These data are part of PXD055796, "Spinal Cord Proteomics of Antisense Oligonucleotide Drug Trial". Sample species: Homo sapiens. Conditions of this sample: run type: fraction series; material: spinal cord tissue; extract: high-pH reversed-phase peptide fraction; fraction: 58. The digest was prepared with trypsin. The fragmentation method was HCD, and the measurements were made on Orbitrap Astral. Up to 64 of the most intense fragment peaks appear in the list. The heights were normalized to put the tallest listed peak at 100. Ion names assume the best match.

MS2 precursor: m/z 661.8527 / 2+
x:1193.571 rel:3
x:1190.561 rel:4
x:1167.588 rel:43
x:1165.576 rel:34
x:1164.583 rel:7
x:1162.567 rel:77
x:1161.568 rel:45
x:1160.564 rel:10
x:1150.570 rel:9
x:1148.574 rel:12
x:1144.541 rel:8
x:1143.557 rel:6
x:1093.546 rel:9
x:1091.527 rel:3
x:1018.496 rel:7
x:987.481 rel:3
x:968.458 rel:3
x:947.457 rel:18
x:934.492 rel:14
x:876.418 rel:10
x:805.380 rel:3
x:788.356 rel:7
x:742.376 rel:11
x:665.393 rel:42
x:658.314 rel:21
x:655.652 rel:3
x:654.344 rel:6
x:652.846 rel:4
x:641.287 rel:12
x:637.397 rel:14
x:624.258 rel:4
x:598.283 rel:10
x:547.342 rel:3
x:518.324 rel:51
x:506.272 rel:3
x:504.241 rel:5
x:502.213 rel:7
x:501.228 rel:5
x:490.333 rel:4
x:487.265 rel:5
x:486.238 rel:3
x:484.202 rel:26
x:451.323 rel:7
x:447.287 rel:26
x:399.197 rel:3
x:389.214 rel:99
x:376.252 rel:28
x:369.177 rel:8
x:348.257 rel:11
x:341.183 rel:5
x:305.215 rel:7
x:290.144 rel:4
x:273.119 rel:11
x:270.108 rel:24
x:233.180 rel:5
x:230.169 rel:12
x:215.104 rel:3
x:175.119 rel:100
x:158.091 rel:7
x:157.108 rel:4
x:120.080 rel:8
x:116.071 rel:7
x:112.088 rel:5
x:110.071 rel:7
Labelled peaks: 175.12: y1 +R, 290.14: y2 +D, 389.21: y3 +V, 504.24: y4 +D, 658.31: y6 +PG, 805.38: y7 +F, 876.42: y8 +A, 947.46: y9 +A, 376.25: b1 +(tmtpro)-A, 447.29: b2 +A, 518.32: b3 +A, 665.39: b4 +F, 934.49: b7 +PGD, 157.11: y1-H2O, 158.09: y1-NH3, 273.12: y2-NH3, 641.29: y6-NH3, 788.36: y7-NH3, 348.26: a1, 490.33: a3, 637.40: a4, 652.85: p-H2O++, 215.10: internal DV, 270.11: internal PGD, 369.18: internal PGDV, 484.20: internal PGDVD, 112.09: imm. R-NH3, 120.08: imm. F, 305.22: whole tag
Candidates, best first:
  (tmtpro)-AAAFPGDVDR, 99%
PTMs: a TMTpro tag on the N-terminus; Chemical formula: C52[13C]7H92N14[15N]2O18; Calculated mass: 1321.6951 Da; Precursor error: -3.2 ppm; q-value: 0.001